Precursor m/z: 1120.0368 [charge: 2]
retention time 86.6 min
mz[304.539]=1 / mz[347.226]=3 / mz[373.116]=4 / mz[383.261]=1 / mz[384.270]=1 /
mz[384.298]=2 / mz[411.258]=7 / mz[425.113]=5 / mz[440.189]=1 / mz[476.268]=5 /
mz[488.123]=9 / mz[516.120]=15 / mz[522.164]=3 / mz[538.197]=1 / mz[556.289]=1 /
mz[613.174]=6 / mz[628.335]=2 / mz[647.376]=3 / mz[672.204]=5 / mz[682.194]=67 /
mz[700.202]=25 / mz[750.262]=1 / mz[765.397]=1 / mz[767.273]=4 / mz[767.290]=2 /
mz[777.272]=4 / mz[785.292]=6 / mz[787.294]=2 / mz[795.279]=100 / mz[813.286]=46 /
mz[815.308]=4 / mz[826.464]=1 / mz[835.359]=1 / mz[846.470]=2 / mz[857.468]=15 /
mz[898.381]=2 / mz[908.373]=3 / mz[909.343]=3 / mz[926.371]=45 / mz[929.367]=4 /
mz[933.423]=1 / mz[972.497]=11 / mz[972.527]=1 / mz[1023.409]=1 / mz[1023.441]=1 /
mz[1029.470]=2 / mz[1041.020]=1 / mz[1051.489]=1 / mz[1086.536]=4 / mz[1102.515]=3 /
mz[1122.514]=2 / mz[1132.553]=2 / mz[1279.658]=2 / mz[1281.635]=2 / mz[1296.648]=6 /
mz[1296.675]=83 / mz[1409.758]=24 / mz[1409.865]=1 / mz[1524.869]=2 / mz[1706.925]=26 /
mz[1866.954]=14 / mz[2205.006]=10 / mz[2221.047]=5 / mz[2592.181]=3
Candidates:
- C[Carbamidomethyl]PDC[Carbamidomethyl]PSLLPLNDPNGLETVK (confidence 90%)
Mods: carbamidomethylation on C1 and carbamidomethylation on C4; Molecular formula: C95H155N25O33S2; Share of listed intensity explained: 32%; Observed mass: 2238.059 Da
Assignments:
347.226 y3
373.116 b3
411.258 internal PSLL
476.268 y4
857.468 y8
972.497 y9
1086.536 y10
1279.658 y12-NH3
1296.675 y12
1409.758 y13
1706.925 y16
1866.954 y17

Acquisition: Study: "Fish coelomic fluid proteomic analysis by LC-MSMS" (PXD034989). Enzyme: trypsin. Analysis was carried out on timsTOF Pro.